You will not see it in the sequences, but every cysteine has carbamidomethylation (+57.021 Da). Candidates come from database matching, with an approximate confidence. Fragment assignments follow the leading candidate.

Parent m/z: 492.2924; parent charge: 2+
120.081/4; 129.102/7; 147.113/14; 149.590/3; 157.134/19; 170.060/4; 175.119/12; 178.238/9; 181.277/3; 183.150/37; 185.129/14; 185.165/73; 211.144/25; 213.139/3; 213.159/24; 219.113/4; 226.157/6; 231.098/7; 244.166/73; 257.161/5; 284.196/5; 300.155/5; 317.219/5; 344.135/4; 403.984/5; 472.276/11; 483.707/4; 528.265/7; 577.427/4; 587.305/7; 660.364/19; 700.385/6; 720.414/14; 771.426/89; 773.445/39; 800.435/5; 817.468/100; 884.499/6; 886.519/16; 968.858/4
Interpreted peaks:
y(1) +K 147.113
y(2) +P 244.166
y(4) +ID 472.276
y(5) +D 587.305
y(6) +I 700.385
y(7) +A 771.426
y(8) +I 884.499
b(2) +VI 213.159
b(3) +A 284.196
y(1)-H2O 129.102
y(2)-H2O 226.157
a(2) 185.165
int(IA-CO) 157.134
int(IA) 185.129
int(AID) 300.155
Proposed peptide: VIAIDIDPK
Confidence in the match: almost certain
Lower-ranked matches: n/a
Mods: none
Elemental formula: C45H78N10O14
Calculated monoisotopic mass: 982.5699 Da
Precursor error: +0.4 ppm
Bond coverage: 7 of 8
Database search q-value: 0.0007
Measured neutral mass: 982.570 Da
Order not fixed by the main ion series: I6-D7

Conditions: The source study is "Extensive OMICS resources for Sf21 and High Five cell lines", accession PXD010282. Species in the dataset: Spodoptera frugiperda and Trichoplusia ni. Sample details: strain: High Five; material: cells; extract: tryptic peptides, high pH reversed-phase prefractionated; method: MaxQuant Andromeda peak list, HCD FTMS. Peptides were produced with trypsin as the protease. Peaks come from MaxQuant's processed lists, in which most multiply charged fragments are given as 1+.